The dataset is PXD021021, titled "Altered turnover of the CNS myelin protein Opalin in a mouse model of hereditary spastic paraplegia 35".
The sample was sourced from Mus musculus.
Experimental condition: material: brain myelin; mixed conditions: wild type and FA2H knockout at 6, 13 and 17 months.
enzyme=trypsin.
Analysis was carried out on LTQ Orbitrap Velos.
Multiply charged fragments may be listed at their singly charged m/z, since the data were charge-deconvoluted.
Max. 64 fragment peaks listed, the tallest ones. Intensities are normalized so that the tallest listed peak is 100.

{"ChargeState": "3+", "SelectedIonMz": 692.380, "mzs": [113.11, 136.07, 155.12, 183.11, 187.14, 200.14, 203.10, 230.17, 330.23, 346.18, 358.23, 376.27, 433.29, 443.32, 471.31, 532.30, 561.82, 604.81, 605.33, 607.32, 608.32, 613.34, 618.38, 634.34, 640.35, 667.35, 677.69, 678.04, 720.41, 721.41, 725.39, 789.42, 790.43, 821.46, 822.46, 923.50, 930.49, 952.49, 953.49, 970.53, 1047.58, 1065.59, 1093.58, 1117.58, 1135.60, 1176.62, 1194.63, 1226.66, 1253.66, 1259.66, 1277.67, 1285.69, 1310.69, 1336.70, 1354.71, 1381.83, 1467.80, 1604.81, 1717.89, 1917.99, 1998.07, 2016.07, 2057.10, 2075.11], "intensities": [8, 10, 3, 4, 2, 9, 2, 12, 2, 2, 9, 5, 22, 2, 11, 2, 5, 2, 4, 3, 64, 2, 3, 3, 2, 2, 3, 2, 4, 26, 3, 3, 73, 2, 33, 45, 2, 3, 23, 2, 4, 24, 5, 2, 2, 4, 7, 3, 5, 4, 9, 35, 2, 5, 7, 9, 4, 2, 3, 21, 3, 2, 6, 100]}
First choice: (+229.16)-QIFGDYK(+72.02)TTIC(+71.04)GK(+229.16), favoured
Neutral mass: 2074.118 Da
Peak annotations: 136.07 (imm Y), 230.17 (whole tag), 330.23 (a1), 358.23 (b1), 376.27 (y1), 433.29 (y2), 443.32 (a2), 471.31 (b2), 561.82 (y7^2+), 618.38 (b3), 634.34 (y8-H2O^2+), 790.43 (b5), 953.49 (b6), 1135.60 (b7-H2O), 1285.69 (y8), 1604.81 (y11), 1717.89 (y12), 2075.11 (precursor)